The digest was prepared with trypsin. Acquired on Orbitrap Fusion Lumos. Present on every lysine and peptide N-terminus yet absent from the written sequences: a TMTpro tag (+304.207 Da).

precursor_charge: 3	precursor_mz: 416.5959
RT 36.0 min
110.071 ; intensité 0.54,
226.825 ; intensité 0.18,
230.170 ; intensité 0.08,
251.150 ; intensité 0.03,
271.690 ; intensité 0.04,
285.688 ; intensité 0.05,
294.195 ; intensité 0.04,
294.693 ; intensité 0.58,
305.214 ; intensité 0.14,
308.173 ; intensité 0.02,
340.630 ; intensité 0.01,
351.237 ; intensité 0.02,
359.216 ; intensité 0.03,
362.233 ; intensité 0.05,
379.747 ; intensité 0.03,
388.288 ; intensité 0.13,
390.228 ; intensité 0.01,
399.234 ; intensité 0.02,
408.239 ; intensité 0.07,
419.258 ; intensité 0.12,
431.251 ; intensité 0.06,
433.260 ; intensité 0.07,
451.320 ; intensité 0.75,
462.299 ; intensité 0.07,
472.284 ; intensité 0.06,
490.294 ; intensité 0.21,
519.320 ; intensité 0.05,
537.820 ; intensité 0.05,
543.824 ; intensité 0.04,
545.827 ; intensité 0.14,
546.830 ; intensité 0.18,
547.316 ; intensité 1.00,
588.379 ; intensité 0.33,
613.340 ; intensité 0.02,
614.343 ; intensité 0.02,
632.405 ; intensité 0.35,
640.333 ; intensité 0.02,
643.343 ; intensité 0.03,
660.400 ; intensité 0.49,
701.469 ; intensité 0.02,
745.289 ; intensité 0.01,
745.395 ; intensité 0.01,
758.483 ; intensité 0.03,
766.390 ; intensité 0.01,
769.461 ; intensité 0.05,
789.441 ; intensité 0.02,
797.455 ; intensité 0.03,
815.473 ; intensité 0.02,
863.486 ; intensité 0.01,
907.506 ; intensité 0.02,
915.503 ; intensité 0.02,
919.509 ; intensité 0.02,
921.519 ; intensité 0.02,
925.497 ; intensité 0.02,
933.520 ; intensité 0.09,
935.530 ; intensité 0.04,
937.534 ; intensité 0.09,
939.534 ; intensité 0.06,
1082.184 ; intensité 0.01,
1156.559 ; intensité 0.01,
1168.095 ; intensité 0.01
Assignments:
547.316  b4
451.320  y1
294.693  y2++
110.071  imm. H
660.400  b5
632.405  a5
588.379  y2
490.294  b3
305.214  cleaved tag
419.258  b2
462.299  a3
472.284  b3-H2O
519.320  a4
362.233  b1
769.461  a6
758.483  y4
797.455  b6
251.150  int. LH
379.747  y4++
399.234  b6++
351.237  y3++
701.469  y3
308.173  int. GLH
390.228  b6-H2O++
Candidate sequences:
- GGAGLHK [99%]
Formula: C43[13C]14H96N12[15N]4O14; Mass error: +1.3 ppm; Cleavages seen: 6 of 6; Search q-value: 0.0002; Measured neutral mass: 1246.766 Da; Order not fixed by the main ion series: none